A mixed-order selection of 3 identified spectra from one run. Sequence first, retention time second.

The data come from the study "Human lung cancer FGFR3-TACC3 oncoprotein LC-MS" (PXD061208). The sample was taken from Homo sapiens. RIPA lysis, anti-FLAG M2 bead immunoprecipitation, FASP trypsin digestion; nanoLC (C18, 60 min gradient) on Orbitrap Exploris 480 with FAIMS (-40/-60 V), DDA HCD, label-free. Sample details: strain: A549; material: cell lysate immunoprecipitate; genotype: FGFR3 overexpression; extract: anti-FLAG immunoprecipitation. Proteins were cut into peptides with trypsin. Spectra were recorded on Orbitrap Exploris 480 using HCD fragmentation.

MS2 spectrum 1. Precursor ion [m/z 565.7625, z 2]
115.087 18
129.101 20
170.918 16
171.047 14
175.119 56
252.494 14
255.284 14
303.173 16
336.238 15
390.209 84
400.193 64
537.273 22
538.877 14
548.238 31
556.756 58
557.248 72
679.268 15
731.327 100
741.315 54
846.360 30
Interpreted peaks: y1 +R (175.12); y2 +Q (303.17); y3 +S (390.21); y6 +PED (731.33); y7 +D (846.36); b3 +QRD (400.19); b6 +PED (741.32); precursor-H2O 2+ (556.76); precursor-NH3 2+ (557.25)
ID: QRDPEDSQR
Match confidence: 0.98
Also possible: none in contention
Eluted at 9.1 min

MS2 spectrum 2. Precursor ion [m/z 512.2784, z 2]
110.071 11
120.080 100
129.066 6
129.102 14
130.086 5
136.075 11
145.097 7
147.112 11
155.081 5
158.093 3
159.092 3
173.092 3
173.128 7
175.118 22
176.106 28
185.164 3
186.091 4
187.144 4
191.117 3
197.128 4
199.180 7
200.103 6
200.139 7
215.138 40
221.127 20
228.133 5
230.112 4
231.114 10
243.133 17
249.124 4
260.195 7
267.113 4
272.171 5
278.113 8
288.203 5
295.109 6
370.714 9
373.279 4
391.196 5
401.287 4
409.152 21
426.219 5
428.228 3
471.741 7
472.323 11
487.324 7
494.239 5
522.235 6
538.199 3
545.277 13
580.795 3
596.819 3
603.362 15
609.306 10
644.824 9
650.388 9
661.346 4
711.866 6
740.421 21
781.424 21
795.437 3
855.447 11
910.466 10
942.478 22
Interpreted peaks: y1 +K (147.11); y2 +L (260.20); y3 +I (373.28); y4 +N (487.32); y5 +Y (650.39); y6 +M (781.42); y7 +E (910.47); b2 +LE (243.13); y1-H2O (129.10); y1-NH3 (130.09); a2 (215.14); internal YNI (391.20); internal MYN (409.15); internal MYNI (522.24); imm Y (136.08)
ID: LEMYNILK
Match confidence: 0.99
Also possible: none in contention
Likely interfering peptide: FTAGAFSDHMALLR (3+), giving y1 (175.12); b2 (249.12); y2 (288.20); y3 (401.29); y4 (472.32); y5 (603.36); y6 (740.42); y7 (855.45); y8 (942.48)
Eluted at 40.0 min

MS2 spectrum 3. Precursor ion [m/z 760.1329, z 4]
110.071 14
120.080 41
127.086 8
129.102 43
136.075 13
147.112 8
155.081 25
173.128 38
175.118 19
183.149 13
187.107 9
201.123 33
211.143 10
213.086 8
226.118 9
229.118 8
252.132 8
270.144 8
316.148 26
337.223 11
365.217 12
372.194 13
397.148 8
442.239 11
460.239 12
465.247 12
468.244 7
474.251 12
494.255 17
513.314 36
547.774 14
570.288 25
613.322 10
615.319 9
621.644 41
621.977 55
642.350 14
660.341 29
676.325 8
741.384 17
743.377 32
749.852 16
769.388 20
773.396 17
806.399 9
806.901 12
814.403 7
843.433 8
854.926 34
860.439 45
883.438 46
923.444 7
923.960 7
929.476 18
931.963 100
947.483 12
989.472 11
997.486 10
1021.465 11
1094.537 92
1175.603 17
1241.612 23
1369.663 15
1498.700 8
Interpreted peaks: y1 +R (175.12); y4 +PQL (513.31); y5 +E (642.35); y6 +M (773.40); y8 +HS (997.49); y9 +P (1094.54); y9 2+ (547.77); y10 +F (1241.61); y11 +Q (1369.66); y12 +E (1498.70); y12 2+ (749.85); y13 2+ +L (806.40); y14 2+ +P (854.93); y14 3+ (570.29); y15 2+ +G (883.44); y16 2+ +P (931.96); y16 3+ (621.64); y17 2+ +D (989.47); b5 (442.24); b7 +AF (660.34); b10 +TVS (947.48); b10 2+ (474.25); b12 +LD (1175.60); y11-H2O 2+ (676.33); y16-NH3 2+ (923.44); b8-H2O (743.38); b8-H2O 2+ (372.19); b9-NH3 (843.43); b10-H2O (929.48); b10-H2O 2+ (465.25); internal PG-CO (127.09); internal PG (155.08); internal TV-CO (173.13); internal PL-CO (183.15); internal VS (187.11); internal TV (201.12); internal PL (211.14); internal DP (213.09); internal PQ (226.12); internal LD (229.12); internal PGP (252.13); internal SLD (316.15); internal PGPL (365.22); internal PLEQ (468.24); imm H (110.07); imm F (120.08); y16 3+ M+1 (621.98); y13 2+ M+1 (806.90)
ID: AGNKAAFTVSLDPGPLEQFPHSMEPQLR
Match confidence: 0.99
Also possible: none in contention
Eluted at 45.5 min